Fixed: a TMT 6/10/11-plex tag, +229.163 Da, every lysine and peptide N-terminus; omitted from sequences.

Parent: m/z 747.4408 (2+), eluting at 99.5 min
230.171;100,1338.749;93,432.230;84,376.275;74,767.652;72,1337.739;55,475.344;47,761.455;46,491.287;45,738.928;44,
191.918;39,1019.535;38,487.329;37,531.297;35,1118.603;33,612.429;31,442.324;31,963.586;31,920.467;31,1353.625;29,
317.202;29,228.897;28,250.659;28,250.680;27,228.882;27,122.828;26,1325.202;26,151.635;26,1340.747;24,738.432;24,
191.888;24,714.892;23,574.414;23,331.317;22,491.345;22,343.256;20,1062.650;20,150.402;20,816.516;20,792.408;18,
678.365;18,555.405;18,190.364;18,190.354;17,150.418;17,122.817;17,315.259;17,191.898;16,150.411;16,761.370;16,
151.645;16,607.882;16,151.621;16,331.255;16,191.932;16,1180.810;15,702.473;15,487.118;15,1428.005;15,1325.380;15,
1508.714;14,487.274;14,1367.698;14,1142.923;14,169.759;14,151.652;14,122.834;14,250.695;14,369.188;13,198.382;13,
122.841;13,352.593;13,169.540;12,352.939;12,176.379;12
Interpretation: STSGMVQVVK
Estimated probability: 0.98
Other contenders: none in contention
Mods: only the fixed ones | Theoretical neutral mass: 1492.8689 Da | Backbone bonds with an ion: 5 of 9 | Neutral mass: 1492.867 Da
Peaks accounted for:
230.171 whole tag
376.275 y1
475.344 y2
738.928 prec-NH3^2
1019.535 b8
1118.603 b9
920.467 b7
317.202 b1
738.432 prec-H2O^2
574.414 y3
792.408 b6
702.473 y4
487.274 b3-H2O

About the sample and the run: The specimen is from Lacticaseibacillus rhamnosus. Vesicles lysed in 8 M urea, reduced with DTT, alkylated with iodoacetamide, trypsin digested, C18 desalted, TMT 6-plex labelled and pooled; nano-LC on PepMap C18 50 cm, 180 min gradient, Orbitrap Exploris 480. The sample: strain: BS-Pro-8 (KCTC 15876BP); material: bacterial vesicles (extracellular vesicles and cell-derived vesicles, pooled); method: TMT 6-plex, nano-LC C18, Orbitrap Exploris 480; tmt channels: extracellular vesicles and cell-derived vesicles. The protein sample was treated with trypsin for digestion. Fragmentation = HCD.